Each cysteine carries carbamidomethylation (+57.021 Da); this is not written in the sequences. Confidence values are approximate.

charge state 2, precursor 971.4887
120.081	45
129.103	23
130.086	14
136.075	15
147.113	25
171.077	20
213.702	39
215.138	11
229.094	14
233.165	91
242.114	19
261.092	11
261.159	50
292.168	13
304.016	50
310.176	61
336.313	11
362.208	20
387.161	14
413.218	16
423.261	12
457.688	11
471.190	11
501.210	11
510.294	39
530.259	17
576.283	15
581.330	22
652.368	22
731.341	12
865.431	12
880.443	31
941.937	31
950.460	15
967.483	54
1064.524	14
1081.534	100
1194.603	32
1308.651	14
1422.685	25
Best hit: FITSANNINSNNAASIYK (0.99)
PTMs: none
Molecular formula: C84H132N24O29
Matched intensity: 74%
Bonds covered: 14 of 17
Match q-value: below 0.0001
Precursor neutral mass: 1940.963 Da
Order not fixed by the main ion series: F1-I2, S4-A5
Ions assigned: 120.08: imm. F | 129.10: y1-H2O | 130.09: y1-NH3 | 136.08: imm. Y | 147.11: y1 | 215.14: int IT | 229.09: int NN | 233.17: a2 | 261.16: b2 | 292.17: y2-H2O | 310.18: y2 | 362.21: b3 | 387.16: int SANN | 413.22: int ANNI | 423.26: y3 | 510.29: y4 | 581.33: y5 | 652.37: y6 | 731.34: b7-NH3 | 880.44: y8 | 950.46: y9-NH3 | 967.48: y9 | 1081.53: y10 | 1194.60: y11 | 1308.65: y12 | 1422.69: y13

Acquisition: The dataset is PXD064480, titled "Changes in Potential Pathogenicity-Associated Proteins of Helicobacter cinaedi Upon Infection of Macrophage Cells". Organism of origin: Helicobacter cinaedi CCUG 18818 = ATCC BAA-847. Experimental condition: strain: ATCC BAA-847. Enzyme: trypsin. Analysis was carried out on Q Exactive HF.